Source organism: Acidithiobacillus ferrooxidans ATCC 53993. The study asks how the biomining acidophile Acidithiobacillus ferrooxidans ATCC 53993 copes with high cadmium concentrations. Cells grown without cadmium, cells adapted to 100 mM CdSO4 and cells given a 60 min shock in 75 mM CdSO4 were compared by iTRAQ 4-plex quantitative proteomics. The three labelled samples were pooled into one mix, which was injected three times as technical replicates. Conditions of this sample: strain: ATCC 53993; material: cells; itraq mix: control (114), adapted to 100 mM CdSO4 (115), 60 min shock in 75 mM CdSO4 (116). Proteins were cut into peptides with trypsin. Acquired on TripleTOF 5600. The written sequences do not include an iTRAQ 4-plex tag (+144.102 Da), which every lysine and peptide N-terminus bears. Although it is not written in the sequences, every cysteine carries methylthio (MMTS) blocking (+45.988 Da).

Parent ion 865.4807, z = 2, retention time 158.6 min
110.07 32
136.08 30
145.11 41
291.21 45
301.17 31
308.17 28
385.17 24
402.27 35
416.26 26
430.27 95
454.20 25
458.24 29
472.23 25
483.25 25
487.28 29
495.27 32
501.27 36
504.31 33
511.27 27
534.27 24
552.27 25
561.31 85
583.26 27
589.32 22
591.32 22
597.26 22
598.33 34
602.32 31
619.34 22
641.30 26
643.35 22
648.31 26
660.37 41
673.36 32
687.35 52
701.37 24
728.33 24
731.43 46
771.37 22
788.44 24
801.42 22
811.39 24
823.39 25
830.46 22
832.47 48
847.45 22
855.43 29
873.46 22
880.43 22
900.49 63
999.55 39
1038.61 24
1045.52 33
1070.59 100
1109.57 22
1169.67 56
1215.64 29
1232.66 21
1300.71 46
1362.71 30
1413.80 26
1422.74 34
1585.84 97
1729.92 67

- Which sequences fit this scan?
    TALMVAVNLAADLQR - 99%

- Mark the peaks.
  * 145.11 = whole tag
* 416.26 = y3
* 561.31 = b4
* 602.32 = y5
* 673.36 = y6
* 731.43 = b6
* 900.49 = y8
* 999.55 = y9
* 1070.59 = y10
* 1169.67 = y11
* 1300.71 = y12
* 1413.80 = y13